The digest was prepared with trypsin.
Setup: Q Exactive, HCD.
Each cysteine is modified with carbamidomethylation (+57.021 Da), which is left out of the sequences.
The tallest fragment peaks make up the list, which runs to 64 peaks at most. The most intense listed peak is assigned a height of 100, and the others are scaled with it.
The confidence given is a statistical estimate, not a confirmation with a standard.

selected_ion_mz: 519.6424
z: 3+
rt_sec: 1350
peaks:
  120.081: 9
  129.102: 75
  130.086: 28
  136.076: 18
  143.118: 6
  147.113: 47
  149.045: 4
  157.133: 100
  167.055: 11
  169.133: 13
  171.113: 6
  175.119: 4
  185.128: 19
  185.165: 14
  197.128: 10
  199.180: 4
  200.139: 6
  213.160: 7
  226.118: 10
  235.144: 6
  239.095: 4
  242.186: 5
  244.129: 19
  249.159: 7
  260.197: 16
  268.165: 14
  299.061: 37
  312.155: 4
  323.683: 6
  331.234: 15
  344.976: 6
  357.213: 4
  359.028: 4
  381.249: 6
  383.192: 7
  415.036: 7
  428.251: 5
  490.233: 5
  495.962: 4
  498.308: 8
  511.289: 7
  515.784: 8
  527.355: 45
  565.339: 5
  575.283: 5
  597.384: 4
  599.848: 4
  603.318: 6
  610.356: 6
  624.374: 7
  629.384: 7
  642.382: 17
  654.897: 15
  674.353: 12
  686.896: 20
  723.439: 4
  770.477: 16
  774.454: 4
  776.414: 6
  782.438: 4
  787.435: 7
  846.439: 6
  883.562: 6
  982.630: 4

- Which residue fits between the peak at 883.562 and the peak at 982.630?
  The gap amounts to 99.068; the matching residue is valine (V) at residue mass 99.068.

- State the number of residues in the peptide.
  A total of 14 residues.

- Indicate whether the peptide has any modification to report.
  Yes, namely oxidation on M5.

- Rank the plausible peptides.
  AIDKM[Oxidation]VIKDPVALK
Certainty: confident

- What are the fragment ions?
  129.102	y1-H2O
130.086	y1-NH3
143.118	VA-CO internal
147.113	y1
157.133	a2
169.133	PV-CO internal
171.113	VA internal
185.128	b2
185.165	VI-CO internal
197.128	PV internal
213.160	VI internal
242.186	y2-H2O
244.129	DK internal
260.197	y2
268.165	PVA internal
312.155	DPV internal
331.234	y3
357.213	IDK internal
381.249	PVAL internal
383.192	DPVA internal
428.251	b4
490.233	DKM[Oxidation]V internal
495.962	y13+++
498.308	prec-CH4SO+++
511.289	b5-CH4SO
515.784	b9++
527.355	y5
565.339	y10++
575.283	b5
597.384	y11-CH4SO++
610.356	b6-CH4SO
624.374	y6-H2O
629.384	y11++
642.382	y6
654.897	y12-CH4SO++
674.353	b6
686.896	y12++
723.439	b7-CH4SO
770.477	y7
787.435	b7
883.562	y8
982.630	y9